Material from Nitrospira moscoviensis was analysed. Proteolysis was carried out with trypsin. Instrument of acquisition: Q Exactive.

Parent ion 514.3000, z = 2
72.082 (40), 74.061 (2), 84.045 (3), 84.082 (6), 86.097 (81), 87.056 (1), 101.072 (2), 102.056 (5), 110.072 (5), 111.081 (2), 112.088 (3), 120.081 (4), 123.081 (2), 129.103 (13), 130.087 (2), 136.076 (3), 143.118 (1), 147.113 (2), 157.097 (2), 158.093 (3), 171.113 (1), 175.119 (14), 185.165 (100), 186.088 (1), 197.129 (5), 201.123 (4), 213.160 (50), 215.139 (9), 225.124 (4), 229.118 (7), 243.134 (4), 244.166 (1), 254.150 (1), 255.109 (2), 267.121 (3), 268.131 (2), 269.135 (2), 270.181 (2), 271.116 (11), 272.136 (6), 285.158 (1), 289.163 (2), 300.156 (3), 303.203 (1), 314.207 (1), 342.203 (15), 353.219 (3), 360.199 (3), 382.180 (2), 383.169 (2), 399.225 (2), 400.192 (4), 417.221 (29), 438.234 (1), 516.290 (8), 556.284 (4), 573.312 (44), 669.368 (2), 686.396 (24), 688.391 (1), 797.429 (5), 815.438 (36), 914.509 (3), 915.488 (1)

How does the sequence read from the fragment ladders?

The precursor at m/z 514.3000, charge 2+, has a neutral mass of 1026.585 Da.

The y-ion series, read from the C-terminus, with a start of 19.018 (water plus a proton):
y1 175.119: +156.101 = R
y2 289.163: +114.044 = N
y3 360.199: +71.036 = A
y4 417.221: +57.022 = G
y5 516.290: +99.069 = V
y6 573.312: +57.022 = G
y7 686.396: +113.084 = L/I
y8 815.438: +129.042 = E
y9 914.509: +99.071 = V
The whole peptide (MH+) lies 113.08 above the last y ion, matching L/I

b series, reading in from the N-terminus, initial value a proton (1.007):
b2 213.160: +212.153 = a gap that may be L/I + V (this step gives no order)
b3 342.203: +129.043 = E

The peptide assignment is LVELGVGANR, for which the calculated mass is 1026.582 Da. The ladders do not distinguish L from I.

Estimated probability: 99%
Peak labels:
  185.165 a2
  86.097 immonium L/I
  213.160 b2
  573.312 y6
  72.082 immonium V
  815.438 y8
  417.221 y4
  686.396 y7
  342.203 b3
  175.119 y1
  129.103 int. GV-CO
  215.139 int. EL-CO
  516.290 y5
  229.118 int. VE
  272.136 y2-NH3
  797.429 y8-H2O
  102.056 immonium E
  400.192 y4-NH3
  201.123 int. VE-CO
  225.124 int. EL-H2O
  556.284 y6-NH3
  243.134 int. EL
  360.199 y3
  158.093 y1-NH3
  300.156 int. ELG
  914.509 y9
  112.088 immonium R-NH3
  84.045 immonium E-H2O
  289.163 y2
  399.225 int. VELG
  270.181 int. LGV
  669.368 y7-NH3
  157.097 int. GV
  143.118 int. LG-CO
  87.056 immonium N
  186.088 int. AN
  314.207 a3
  171.113 int. LG
  285.158 int. GVGA